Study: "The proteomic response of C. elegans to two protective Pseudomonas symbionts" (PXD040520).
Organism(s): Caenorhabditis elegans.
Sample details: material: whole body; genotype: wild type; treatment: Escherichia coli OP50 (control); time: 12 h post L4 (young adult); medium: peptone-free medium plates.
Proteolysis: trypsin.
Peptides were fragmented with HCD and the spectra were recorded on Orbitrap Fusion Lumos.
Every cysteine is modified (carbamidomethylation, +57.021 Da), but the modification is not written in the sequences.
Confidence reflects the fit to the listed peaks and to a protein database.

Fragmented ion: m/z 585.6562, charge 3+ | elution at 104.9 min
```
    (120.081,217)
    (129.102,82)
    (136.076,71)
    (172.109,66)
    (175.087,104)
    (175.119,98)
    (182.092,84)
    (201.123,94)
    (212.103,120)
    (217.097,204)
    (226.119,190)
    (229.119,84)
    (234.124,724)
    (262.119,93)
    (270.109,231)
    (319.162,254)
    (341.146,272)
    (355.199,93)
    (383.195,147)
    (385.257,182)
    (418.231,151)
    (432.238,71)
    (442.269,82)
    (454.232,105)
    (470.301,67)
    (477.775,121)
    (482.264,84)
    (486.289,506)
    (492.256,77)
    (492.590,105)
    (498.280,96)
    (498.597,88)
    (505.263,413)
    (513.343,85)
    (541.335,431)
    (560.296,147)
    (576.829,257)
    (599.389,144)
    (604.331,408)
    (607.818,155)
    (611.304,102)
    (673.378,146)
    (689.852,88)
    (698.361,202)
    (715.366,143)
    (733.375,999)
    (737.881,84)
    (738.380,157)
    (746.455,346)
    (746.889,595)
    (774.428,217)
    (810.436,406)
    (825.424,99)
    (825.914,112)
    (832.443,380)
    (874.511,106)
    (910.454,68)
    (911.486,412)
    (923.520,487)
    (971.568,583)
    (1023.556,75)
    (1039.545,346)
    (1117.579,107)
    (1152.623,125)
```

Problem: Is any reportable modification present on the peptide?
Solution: The answer is no.

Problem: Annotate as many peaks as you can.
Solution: 129.102 -> y1-H2O, 270.109 -> int PGD, 319.162 -> y3, 383.195 -> int PGDL, 418.231 -> y4, 442.269 -> b4, 470.301 -> int KELV, 482.264 -> int PGDLV, 505.263 -> y5, 513.343 -> a5, 541.335 -> b5, 604.331 -> y6, 607.818 -> y12++, 611.304 -> int PGDLVE, 715.366 -> y7-H2O, 733.375 -> y7, 810.436 -> b8, 832.443 -> y8, 923.520 -> b9, 1117.579 -> y11

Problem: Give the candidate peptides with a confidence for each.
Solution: {"AKELVPGDLVEVSVGDK": 0.99}
Apparently also in the isolation window: NFPNEIQHTIQWAR (3+), giving 175.119 -> y1, 262.119 -> b2, 432.238 -> y3, 560.296 -> y4, 673.378 -> y5, 774.428 -> y6, 911.486 -> y7, 1039.545 -> y8, 1152.623 -> y9